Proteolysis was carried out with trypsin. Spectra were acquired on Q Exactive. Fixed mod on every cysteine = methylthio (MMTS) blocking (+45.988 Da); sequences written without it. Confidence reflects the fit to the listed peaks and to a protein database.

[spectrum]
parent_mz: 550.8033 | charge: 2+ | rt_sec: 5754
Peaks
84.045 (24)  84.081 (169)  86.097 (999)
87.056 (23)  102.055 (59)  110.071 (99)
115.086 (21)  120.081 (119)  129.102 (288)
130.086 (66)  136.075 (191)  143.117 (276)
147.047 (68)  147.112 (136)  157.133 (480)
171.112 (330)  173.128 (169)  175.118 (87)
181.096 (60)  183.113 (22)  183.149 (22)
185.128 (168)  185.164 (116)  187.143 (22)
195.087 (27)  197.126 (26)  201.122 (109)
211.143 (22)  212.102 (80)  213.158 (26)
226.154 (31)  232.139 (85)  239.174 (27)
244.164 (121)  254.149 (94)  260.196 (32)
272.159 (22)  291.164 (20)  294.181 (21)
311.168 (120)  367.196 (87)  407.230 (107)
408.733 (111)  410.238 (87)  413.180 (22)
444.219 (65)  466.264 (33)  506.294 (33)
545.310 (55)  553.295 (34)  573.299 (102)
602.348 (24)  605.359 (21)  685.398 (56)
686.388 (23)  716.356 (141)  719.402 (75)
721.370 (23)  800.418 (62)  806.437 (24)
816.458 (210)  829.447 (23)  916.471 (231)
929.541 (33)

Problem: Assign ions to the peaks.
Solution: {"y1": 147.11, "y3": 367.20, "y4": 466.26, "y5": 553.30, "y6": 716.36, "y7": 829.45, "y8": 916.47, "b2": 185.13, "b3": 272.16, "y1-H2O": 129.10, "y1-NH3": 130.09, "b3-H2O": 254.15, "a2": 157.13, "a3": 244.16, "int(IS-CO)": 173.13, "int(IS-H2O)": 183.11, "int(IS)": 201.12, "K-NH3 immonium": 84.08, "L/I immonium": 86.10, "Y immonium": 136.08}

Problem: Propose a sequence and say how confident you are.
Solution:
1. AISLYSVGYK | confident, 99%

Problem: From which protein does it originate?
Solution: RNA exonuclease NGL2 (NGL2, Q03264), residues 407 to 416.

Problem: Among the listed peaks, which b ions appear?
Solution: b2 and b3.

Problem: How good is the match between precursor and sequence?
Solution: The m/z calculates to 550.8030, so the error is +0.6 ppm.

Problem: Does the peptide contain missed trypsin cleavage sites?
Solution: Zero.